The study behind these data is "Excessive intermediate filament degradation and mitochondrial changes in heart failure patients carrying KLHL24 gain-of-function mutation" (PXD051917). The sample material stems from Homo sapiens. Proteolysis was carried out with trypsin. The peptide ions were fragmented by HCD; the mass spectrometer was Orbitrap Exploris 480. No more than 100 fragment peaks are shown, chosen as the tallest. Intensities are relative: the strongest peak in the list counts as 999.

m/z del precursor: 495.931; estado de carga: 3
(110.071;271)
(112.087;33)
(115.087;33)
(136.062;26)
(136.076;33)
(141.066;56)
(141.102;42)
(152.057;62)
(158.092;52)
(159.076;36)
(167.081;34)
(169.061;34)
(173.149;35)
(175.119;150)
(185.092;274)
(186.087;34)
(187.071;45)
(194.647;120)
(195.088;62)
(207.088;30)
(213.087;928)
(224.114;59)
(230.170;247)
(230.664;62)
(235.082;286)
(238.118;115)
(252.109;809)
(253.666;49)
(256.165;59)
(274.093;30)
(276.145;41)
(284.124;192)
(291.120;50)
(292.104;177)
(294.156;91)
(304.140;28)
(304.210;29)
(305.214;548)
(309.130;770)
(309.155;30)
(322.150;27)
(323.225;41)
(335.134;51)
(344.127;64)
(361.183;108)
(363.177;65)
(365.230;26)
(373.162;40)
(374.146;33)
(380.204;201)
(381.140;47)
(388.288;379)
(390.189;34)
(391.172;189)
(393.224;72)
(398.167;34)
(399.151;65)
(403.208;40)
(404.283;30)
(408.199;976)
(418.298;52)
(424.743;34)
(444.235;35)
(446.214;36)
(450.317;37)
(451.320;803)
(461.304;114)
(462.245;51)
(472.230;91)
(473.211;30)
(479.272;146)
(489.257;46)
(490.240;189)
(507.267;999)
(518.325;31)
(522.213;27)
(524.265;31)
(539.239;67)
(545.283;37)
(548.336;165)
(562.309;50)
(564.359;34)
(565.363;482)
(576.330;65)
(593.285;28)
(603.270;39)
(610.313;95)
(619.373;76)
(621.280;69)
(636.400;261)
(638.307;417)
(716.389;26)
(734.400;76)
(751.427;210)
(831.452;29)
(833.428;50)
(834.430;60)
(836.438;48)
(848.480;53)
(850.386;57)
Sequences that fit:
1) NHGVVMPDANK[TMTpro] (0.99)
Modified residues: a TMTpro tag on K11
Molecular formula: C57[13C]7H105N17[15N]2O19S
Bonds covered: 9 of 10
Observed mass: 1484.771 Da
Peak labels: {"507.267": "b5", "408.199": "b4", "213.087": "internal PD", "252.109": "b2", "451.320": "y1", "309.130": "b3", "305.214": "intact tag", "565.363": "y2", "638.307": "b6", "235.082": "b2-NH3", "185.092": "internal PD-CO", "110.071": "imm H", "636.400": "y3", "751.427": "y4", "380.204": "a4", "284.124": "internal PDA", "391.172": "b4-NH3", "490.240": "b5-NH3", "292.104": "b3-NH3", "548.336": "y2-NH3", "479.272": "a5", "610.313": "a6", "294.156": "internal HGV", "619.373": "y3-NH3", "734.400": "y4-NH3", "393.224": "y8+++", "621.280": "b6-NH3", "344.127": "internal MPD", "195.088": "internal HG", "224.114": "a2", "256.165": "internal GVV", "850.386": "b8", "848.480": "y5", "158.092": "internal AN-CO", "291.120": "b3-H2O", "489.257": "b5-H2O", "187.071": "internal DA", "159.076": "internal DA-CO", "390.189": "b4-H2O", "186.087": "internal AN", "424.743": "y5++", "398.167": "internal PDAN", "831.452": "y5-NH3"}